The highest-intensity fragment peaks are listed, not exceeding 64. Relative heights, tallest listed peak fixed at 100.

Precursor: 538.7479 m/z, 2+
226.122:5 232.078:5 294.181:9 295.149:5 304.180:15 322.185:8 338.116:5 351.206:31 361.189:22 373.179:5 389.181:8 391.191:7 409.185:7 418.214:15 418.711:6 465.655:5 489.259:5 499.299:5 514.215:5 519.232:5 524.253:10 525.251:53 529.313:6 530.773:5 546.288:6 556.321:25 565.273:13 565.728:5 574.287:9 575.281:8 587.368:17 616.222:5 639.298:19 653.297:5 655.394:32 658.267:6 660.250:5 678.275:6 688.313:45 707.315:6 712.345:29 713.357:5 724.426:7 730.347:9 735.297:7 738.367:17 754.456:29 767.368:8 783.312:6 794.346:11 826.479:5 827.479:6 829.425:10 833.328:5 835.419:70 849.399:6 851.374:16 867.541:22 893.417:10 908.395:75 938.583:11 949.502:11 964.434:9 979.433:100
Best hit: PAGYYC[Propionamide]GFK
ID confidence: high
Elemental formula: C51H69N11O13S; Precursor error: +1.4 ppm; Explained intensity: 39%; From protein: Proteasome subunit alpha type-6 (PSMA6, P60900); Protein positions: 156-164; Residues whose order the peaks leave open: F8-K9
Fragment annotation:
226.122 5 unassigned
232.078 5 unassigned
294.181 9 y2+
295.149 5 unassigned
304.180 15 unassigned
322.185 8 unassigned
338.116 5 unassigned
351.206 31 y3+
361.189 22 a4+
373.179 5 unassigned
389.181 8 b4+
391.191 7 unassigned
409.185 7 unassigned
418.214 15 unassigned
418.711 6 unassigned
465.655 5 unassigned
489.259 5 unassigned
499.299 5 unassigned
514.215 5 unassigned
519.232 5 unassigned
524.253 10 unassigned
525.251 53 y4+
529.313 6 unassigned
530.773 5 unassigned
546.288 6 unassigned
556.321 25 unassigned
565.273 13 unassigned
565.728 5 unassigned
574.287 9 unassigned
575.281 8 unassigned
587.368 17 unassigned
616.222 5 unassigned
639.298 19 unassigned
653.297 5 unassigned
655.394 32 unassigned
658.267 6 unassigned
660.250 5 unassigned
678.275 6 unassigned
688.313 45 y5+
707.315 6 unassigned
712.345 29 unassigned
713.357 5 unassigned
724.426 7 unassigned
730.347 9 unassigned
735.297 7 unassigned
738.367 17 unassigned
754.456 29 unassigned
767.368 8 unassigned
783.312 6 b7+
794.346 11 unassigned
826.479 5 unassigned
827.479 6 unassigned
829.425 10 unassigned
833.328 5 unassigned
835.419 70 unassigned
849.399 6 unassigned
851.374 16 y6+
867.541 22 unassigned
893.417 10 unassigned
908.395 75 y7+
938.583 11 unassigned
949.502 11 unassigned
964.434 9 unassigned
979.433 100 y8+

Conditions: The sample under study is from Homo sapiens. The protease here was trypsin. Instrument for these spectra: timsTOF Pro.